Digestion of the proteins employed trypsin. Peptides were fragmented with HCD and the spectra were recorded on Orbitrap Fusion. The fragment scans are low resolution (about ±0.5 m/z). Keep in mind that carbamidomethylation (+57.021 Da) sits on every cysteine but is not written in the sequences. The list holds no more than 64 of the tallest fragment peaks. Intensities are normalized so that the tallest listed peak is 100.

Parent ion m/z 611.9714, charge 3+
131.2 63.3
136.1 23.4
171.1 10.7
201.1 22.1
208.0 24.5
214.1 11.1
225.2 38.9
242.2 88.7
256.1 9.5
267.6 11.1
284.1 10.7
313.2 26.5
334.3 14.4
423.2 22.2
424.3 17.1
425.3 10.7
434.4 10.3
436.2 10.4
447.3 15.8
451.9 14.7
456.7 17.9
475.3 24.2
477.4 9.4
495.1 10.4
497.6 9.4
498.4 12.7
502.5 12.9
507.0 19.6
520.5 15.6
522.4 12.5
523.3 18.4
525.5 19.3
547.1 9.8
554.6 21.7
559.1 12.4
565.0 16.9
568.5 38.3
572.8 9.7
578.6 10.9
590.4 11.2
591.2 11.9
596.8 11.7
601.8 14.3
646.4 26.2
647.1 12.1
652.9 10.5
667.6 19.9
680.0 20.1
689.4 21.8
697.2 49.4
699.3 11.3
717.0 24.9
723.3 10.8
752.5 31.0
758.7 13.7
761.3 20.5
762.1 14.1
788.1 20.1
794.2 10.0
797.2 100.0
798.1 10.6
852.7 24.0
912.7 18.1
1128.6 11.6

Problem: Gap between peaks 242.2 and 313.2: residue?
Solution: Spacing 71.0 -> alanine (A), residue mass 71.0.

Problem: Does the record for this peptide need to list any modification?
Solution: No.

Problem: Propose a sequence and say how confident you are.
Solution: LQAETYTDGSTAAHKVAA
Confidence: very strong

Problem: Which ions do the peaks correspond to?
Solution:
667.6 y7
912.7 y10 +GST
456.7 y10(2+)
1128.6 y12 +TD
565.0 y12(2+)
697.2 y14(2+) +TY
761.3 y15(2+) +E
797.2 y16(2+) +A
242.2 b2 +LQ
313.2 b3 +A
752.5 y15-18(2+)
568.5 y17-18(3+)
225.2 b2-17
689.4 b6-17
646.4 y13(2+) or b13-18(2+)
788.1 b15(2+) or y16-18(2+)
136.1 imm. Y

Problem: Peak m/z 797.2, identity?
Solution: The peak at m/z 797.2 is the ion y16(2+), which here means the last 16 residues (AETYTDGSTAAHKVAA), charge 2+.

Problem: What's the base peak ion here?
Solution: The ion y16(2+) accounts for m/z 797.2: the last 16 residues (AETYTDGSTAAHKVAA), charge 2+.

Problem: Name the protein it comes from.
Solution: Catalase (katA, A0A1S1NVM4), residues 512 to 529.